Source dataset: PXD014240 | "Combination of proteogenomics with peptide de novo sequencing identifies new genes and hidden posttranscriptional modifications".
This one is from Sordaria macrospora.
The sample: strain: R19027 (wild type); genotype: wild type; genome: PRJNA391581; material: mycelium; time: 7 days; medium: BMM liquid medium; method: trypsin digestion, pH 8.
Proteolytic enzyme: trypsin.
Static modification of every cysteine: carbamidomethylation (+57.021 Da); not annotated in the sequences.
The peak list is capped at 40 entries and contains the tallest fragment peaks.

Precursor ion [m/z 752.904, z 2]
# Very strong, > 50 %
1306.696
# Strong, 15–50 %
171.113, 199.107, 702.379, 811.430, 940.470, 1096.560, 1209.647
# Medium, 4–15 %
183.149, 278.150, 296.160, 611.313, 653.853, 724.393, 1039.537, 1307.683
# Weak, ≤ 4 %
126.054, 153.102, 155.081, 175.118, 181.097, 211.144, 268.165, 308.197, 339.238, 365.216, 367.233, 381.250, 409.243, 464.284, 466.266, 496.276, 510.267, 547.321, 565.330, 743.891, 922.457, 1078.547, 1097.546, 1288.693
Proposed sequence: TPPLGVESITSFTR, probability 99%
Modified residues: none; Calculated mass: 1503.7933 Da; Bond coverage: 11 of 13; Protein's organism: Sordaria macrospora; Neutral mass: 1503.793 Da; Order taken from the database: S11-T13
Fragment assignments: 1306.696 = y_12, 1096.560 = y_10, 171.113 = a_2, 702.379 = y_13^2+, 940.470 = y_8, 199.107 = b_2, 1209.647 = y_11, 811.430 = y_7, 1039.537 = y_9, 183.149 = int. PL-CO, 296.160 = b_3, 611.313 = y_5, 653.853 = y_12^2+, 724.393 = y_6, 278.150 = b_3-H2O, 409.243 = b_4, 565.330 = b_6, 268.165 = a_3, 211.144 = int. PL, 1288.693 = y_12-H2O, 510.267 = y_4, 365.216 = int. PPLG, 175.118 = y_1, 367.233 = int. PLGV, 308.197 = int. PPL, 547.321 = b_6-H2O, 464.284 = int. PPLGV, 743.891 = precursor-H2O^2+, 922.457 = y_8-H2O, 466.266 = b_5, 181.097 = b_2-H2O, 496.276 = int. PLGVE, 381.250 = a_4, 1078.547 = y_10-H2O